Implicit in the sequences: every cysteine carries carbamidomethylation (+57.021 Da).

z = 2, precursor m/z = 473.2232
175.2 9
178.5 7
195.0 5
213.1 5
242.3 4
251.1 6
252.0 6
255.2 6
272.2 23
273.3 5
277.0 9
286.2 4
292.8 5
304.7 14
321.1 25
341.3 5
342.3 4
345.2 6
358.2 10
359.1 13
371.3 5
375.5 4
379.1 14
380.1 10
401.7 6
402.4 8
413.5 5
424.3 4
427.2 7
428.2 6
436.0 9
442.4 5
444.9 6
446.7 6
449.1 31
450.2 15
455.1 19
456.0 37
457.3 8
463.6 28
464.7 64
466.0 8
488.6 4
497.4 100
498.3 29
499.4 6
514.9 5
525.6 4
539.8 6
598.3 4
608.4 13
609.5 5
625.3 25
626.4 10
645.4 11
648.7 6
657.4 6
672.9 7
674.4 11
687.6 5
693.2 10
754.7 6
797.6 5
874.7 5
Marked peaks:
m/z 497.4: y4
m/z 449.1: b3
m/z 498.3: y4 iso1
m/z 625.3: y5
m/z 321.1: b2
m/z 272.2: y2
m/z 608.4: y5-17
m/z 674.4: b5
m/z 626.4: y5 iso1
m/z 175.2: y1
m/z 255.2: y2-17
m/z 609.5: y5-17 iso1
Peptide call: CCQPKPR
Estimated probability: 80%
Close rivals: another sequence or form - 20%
Measured neutral mass: 944.432 Da

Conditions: Origin (species): Mus musculus. Anti-FLAG immunopurification from whole cell extracts, SDS-PAGE with silver staining, in-gel digestion, shotgun LC-MS/MS on an LTQ Orbitrap. The enzyme used for digestion was trypsin. Spectrometer: LTQ Orbitrap. Fragment tolerance: 0.5 m/z.